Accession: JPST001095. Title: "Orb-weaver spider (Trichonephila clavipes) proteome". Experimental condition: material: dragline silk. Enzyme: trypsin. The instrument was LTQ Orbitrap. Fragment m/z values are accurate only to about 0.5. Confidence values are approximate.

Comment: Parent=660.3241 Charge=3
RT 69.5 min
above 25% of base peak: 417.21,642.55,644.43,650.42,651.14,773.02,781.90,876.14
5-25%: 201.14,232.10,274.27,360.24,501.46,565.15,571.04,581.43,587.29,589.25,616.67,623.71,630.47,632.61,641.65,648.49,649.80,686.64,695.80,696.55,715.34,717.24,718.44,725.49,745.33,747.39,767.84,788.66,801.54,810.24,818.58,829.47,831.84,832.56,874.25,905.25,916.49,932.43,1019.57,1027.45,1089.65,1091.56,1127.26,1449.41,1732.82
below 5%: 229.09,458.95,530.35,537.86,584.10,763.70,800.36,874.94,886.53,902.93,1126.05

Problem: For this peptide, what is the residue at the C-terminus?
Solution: It is arginine (R).

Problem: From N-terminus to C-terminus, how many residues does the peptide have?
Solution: 22 residues in total.

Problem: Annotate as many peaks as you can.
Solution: 232.10 y2 +GR | 360.24 y3 +Q | 417.21 y4 +G | 530.35 y5 +I | 587.29 y6 +G | 644.43 y7 +G | 715.34 y8 +A | 829.47 y9 +N | 916.49 y10 +S | 458.95 y10(2+) | 537.86 y12(2+) +SA | 581.43 y13(2+) +S | 616.67 y14(2+) +A | 695.80 y16(2+) +AS | 745.33 y17(2+) +V | 832.56 y19(2+) +SS | 876.14 y20(2+) +S | 932.43 y21(2+) +I | 229.09 b2 +DI | 589.25 b6 | 747.39 b8 +AS | 632.61 b14(2+) | 725.49 b17(2+) +AGG | 781.90 b18(2+) +I | 810.24 b19(2+) +G | 874.25 b20(2+) +Q | 902.93 b21(2+) +G | 1732.82 y20-18 | 800.36 b9-18 | 623.71 b14-18(2+) | 773.02 b18-18(2+) | 801.54 b19-18(2+) | 201.14 a2

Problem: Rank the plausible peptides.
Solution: DISSSVASASSASNAGGIGQGR - 99%

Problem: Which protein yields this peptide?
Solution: Spider silk-constituting element SpiCE-NMi1 (SpiCE-NMi1, A0A8X6WI55), residues 864 to 885.

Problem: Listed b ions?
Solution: b2, b6, b8, b14, b17, b18, b19, b20 and b21.